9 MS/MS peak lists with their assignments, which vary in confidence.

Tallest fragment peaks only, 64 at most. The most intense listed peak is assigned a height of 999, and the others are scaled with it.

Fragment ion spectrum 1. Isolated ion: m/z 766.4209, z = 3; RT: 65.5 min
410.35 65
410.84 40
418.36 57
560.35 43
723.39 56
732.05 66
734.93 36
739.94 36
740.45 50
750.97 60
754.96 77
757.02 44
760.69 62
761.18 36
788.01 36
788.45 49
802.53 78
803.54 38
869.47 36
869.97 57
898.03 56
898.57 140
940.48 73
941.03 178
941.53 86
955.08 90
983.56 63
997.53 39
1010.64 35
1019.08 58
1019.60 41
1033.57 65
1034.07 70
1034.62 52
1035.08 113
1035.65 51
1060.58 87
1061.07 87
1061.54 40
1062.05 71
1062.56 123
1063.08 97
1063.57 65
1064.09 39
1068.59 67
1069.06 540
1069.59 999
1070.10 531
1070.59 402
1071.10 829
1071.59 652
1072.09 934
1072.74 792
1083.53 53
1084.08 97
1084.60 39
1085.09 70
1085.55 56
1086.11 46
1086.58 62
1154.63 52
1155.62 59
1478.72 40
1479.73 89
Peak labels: 560.35 y6, 723.39 y7 +Y, 1010.64 y10 +SSL, 1154.63 y12 +GS, 1478.72 y16, 739.94 y16++, 940.48 y20++, 418.36 b1 +[+304.2071]-L, 788.01 b14++, 869.47 b15++ +Y, 898.03 b16++ +G, 1062.56 b20++, 802.53 b5-NH3, 803.54 b5-NH3 iso1
Potential peptides:
  [+304.2071]-LSSARPGGLGSSSLYGLGASR - 80%

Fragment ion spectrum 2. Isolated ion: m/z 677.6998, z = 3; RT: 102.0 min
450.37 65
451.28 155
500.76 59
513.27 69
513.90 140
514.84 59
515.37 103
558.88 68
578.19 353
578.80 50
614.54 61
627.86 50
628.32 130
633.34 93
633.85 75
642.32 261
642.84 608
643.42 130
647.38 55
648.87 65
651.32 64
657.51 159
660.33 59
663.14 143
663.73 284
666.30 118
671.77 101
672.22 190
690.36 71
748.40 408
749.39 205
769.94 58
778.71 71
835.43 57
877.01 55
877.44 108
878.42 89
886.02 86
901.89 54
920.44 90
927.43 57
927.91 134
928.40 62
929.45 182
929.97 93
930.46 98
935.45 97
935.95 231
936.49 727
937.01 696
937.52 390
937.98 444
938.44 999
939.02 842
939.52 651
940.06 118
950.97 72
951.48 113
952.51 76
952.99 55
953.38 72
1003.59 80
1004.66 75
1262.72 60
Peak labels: 690.36 y6, 1003.59 y9 +SIL, 578.19 y10++ +E[+21.9819], 642.84 y11++ +E, 633.34 b4, 748.40 b5 +D, 877.44 b6 +E, 929.45 b15++, 749.39 b5 iso1
Potential peptides:
  [+304.2071]-GLGTDEESILTLLTSR with a sodium ion in place of a proton (+21.982 Da); the site is not settled - 30%

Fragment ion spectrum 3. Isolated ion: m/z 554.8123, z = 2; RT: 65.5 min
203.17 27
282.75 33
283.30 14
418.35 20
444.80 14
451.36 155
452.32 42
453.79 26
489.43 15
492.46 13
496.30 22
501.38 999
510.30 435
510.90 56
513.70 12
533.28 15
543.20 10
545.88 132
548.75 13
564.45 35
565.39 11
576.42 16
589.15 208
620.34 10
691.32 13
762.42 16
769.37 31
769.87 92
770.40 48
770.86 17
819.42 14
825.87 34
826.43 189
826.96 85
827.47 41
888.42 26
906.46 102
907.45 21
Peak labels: 203.17 y2 +IA, 418.35 b1 +[+304.2071]-I, 576.42 b3 +AS, 762.42 b5 +N[+0.9840]A, 906.46 b7 +GS, 888.42 b7-H2O, 545.88 prec-H2O++, 907.45 b7 iso1
Potential peptides:
  [+304.2071]-IASN[+0.9840]AGSIA - 85%
Chemical formula: C41[13C]7H82N10[15N]2O17
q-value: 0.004
Organism: Homo sapiens

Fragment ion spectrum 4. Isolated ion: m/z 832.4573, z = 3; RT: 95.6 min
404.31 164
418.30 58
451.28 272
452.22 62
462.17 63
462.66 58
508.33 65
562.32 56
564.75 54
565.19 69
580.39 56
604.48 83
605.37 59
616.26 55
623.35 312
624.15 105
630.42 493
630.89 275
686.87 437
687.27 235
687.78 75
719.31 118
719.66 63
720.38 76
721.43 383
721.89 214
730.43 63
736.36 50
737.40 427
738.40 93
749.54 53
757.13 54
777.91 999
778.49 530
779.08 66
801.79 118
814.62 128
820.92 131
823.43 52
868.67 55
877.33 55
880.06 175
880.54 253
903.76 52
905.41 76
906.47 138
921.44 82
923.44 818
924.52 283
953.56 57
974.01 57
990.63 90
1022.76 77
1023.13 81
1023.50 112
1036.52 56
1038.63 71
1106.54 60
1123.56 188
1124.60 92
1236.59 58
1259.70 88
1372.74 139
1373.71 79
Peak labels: 451.28 y1 +K[+304.2071], 508.33 y2 +G, 623.35 y3 +N[+0.9840], 737.40 y4 +N, 923.44 y5 +W, 462.17 y5++, 1036.52 y6 +I, 1123.56 y7 +S, 562.32 y7++, 1236.59 y8 +I, 404.31 b1 +[+304.2071]-V, 604.48 b3 +SI, 719.31 b4 +D, 1259.70 b9, 630.42 b9++, 1372.74 b10 +I, 686.87 b10++, 730.43 b11++ +S, 1023.50 b16++, 905.41 y5-H2O, 906.47 y5-NH3, 1106.54 y7-NH3, 564.75 b8-H2O++, 721.43 b11-H2O++, 777.91 b12-H2O++, 880.06 b13++ or y13-H2O++, 452.22 y1 iso1, 624.15 y3 iso1, 738.40 y4 iso1, 924.52 y5 iso1, 1124.60 y7 iso1, 1373.71 b10 iso1
Potential peptides:
  [+304.2071]-VSIDPESNIISIWNN[+0.9840]GK[+304.2071] - 98%
Chemical formula: C99[13C]14H181N23[15N]4O35
Organism: Homo sapiens

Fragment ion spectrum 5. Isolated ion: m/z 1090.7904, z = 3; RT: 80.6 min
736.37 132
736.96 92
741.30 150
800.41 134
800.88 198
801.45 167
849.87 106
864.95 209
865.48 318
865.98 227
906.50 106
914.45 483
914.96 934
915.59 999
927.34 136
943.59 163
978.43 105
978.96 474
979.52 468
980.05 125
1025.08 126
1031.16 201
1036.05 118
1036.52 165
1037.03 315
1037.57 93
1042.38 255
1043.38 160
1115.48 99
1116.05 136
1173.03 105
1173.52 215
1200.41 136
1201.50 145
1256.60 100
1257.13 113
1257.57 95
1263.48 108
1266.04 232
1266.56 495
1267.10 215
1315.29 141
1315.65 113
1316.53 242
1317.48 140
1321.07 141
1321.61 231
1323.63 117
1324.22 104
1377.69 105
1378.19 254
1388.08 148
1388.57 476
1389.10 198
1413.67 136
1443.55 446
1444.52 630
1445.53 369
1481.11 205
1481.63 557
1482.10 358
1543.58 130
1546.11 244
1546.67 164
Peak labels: 741.30 y6, 927.34 y8 +GE, 1042.38 y9 +D, 1200.41 y11 +SA, 1315.29 y12 +D, 1443.55 y14 +GA, 800.41 b11++, 864.95 b12++ +E, 914.45 b13++ +V, 978.96 b15++ +GA, 1036.05 b16++ +D, 1043.38 y9 iso1
Potential peptides:
  EDMAALEK[+304.2071]DYEEVGADSADGEDEGEEY - 90%
Chemical formula: C129[13C]7H201N29[15N]2O60S
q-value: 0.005
Organism: Homo sapiens

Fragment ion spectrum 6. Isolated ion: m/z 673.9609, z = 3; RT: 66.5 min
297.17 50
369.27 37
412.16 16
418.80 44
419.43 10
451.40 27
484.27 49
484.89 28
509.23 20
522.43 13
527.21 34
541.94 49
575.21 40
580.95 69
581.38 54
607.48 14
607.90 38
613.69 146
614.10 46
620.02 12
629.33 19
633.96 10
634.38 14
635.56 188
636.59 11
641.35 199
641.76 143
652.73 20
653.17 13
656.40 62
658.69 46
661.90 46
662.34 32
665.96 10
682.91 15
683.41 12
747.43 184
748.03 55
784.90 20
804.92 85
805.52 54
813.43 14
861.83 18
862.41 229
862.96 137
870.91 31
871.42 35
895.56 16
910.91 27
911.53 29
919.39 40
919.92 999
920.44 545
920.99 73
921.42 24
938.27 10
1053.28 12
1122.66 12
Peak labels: 297.17 y2 +DY, 527.21 y4 +DD, 656.40 y5 +E, 938.27 y7 +S[+79.9663]D, 1053.28 y8 +D, 369.27 b1++ +[+304.2071]-K[+304.2071], 418.80 b2++ +V, 484.27 b3++ +M, 541.94 b4++ +D, 747.43 b7++ +S[+79.9663]DE, 804.92 b8++ +D, 862.41 b9++ +D, 919.92 b10++ +D, 870.91 b10-H3PO4++, 910.91 b10-H2O++, 641.35 prec-H3PO4+++
Potential peptides:
  [+304.2071]-K[+304.2071]VMDS[+79.9663]DEDDDY - 95%
Chemical formula: C69[13C]14H129N14[15N]4O35PS
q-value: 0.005
Organism: Homo sapiens

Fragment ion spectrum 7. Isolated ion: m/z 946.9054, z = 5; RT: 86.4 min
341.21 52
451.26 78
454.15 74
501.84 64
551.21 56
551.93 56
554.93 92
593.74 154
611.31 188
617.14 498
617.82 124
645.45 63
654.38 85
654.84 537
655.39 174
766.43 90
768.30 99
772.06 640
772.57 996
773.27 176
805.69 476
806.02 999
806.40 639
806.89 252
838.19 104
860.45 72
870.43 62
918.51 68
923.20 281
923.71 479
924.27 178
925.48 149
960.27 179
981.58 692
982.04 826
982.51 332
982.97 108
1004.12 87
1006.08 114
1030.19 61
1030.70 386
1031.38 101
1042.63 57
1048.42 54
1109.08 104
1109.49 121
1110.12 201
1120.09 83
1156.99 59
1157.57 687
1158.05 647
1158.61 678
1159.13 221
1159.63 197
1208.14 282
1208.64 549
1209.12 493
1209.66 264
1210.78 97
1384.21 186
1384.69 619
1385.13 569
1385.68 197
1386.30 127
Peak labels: 451.26 y1 +K[+304.2071], 611.31 y2 +C[+57.0215], 860.45 y9++, 1109.08 y14++, 1157.57 y15++ +P, 772.06 y15+++, 1384.69 y19++, 923.20 y19+++, 501.84 b6++, 551.21 b7++ +V, 981.58 b12++, 1030.19 b13++ +P, 768.30 b15+++ +EN, 1208.64 b16++ +L, 806.02 b16+++, 838.19 b17+++ +P, 1004.12 y12++ or b22+++
Potential peptides:
  [+304.2071]-SHC[+57.0215]IAEVEK[+304.2071]DAIPENLPPLTADFAEDK[+304.2071]DVC[+57.0215]K[+304.2071] selected as M+2 - 98%
Chemical formula: C183[13C]28H339N43[15N]8O65S2
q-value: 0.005
Organism: Bos taurus

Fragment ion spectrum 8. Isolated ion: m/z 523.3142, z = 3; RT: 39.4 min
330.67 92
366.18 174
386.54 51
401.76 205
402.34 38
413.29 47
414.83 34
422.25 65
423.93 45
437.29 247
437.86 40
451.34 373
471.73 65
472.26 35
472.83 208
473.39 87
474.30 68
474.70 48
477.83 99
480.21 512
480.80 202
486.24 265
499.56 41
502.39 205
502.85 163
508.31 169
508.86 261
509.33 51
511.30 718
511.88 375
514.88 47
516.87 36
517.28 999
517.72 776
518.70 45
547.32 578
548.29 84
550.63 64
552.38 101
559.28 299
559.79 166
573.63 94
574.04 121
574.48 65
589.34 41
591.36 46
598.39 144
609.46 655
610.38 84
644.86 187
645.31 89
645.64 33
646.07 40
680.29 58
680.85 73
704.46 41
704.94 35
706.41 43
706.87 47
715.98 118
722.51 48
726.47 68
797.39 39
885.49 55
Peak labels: 451.34 y1 +K[+304.2071], 552.38 y2 +T, 609.46 y3 +G, 722.51 y4 +L, 511.30 y7++ +PSD, 547.32 b2 +NK[+304.2071], 366.18 b4++ +PS, 423.93 b5++ +D, 480.21 b6++ +L, 508.86 b7++ +G, 559.28 b8++ +T, 591.36 y3-H2O, 502.39 y7-H2O++, 517.28 prec-H2O+++, 548.29 b2 iso1, 610.38 y3 iso1
Potential peptides:
  NK[+304.2071]PSDLGTK[+304.2071] - 98%
Chemical formula: C56[13C]14H120N14[15N]4O21
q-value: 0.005
Organism: Homo sapiens

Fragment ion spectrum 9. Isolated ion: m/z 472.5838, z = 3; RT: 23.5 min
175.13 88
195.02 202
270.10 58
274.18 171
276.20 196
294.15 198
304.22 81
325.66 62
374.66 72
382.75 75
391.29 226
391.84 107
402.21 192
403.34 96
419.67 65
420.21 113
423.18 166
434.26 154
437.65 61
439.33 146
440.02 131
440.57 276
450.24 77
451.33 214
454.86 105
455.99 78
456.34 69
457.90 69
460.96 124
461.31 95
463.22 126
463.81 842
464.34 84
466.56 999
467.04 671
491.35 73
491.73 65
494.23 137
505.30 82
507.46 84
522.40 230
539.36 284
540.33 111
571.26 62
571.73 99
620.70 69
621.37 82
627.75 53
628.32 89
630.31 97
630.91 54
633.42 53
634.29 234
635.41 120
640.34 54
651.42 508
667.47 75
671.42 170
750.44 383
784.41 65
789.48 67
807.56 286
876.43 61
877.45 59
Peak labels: 175.13 y1 +R, 274.18 y2 +V, 402.21 y3 +Q, 539.36 y4 +H, 270.10 y4++, 667.47 y5 +Q, 391.29 y6++ +N, 491.35 y8++ +AE, 434.26 b1 +[+304.2071]-E, 505.30 b2 +A, 634.29 b3 +E, 374.66 b4++ +N, 876.43 b5 +Q, 507.46 b6++ +H, 571.73 b7++ +Q, 466.56 prec-H2O+++, 540.33 y4 iso1, 635.41 b3 iso1
Potential peptides:
  [+304.2071]-EAENQHQVR selected as M+1 - 99%
Chemical formula: C52[13C]7H96N18[15N]2O20
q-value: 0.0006
Organism: Homo sapiens

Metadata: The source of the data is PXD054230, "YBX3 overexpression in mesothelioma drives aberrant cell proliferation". The sample was prepared from Homo sapiens. The sample: material: cultured cells; mixed conditions: mesothelioma patient-derived cell lines 7T, 8T, 13T and healthy primary control cells. Digested with trypsin. Acquisition details: instrument Orbitrap Fusion Lumos, fragmentation CID. Fragment tolerance: 0.5 m/z.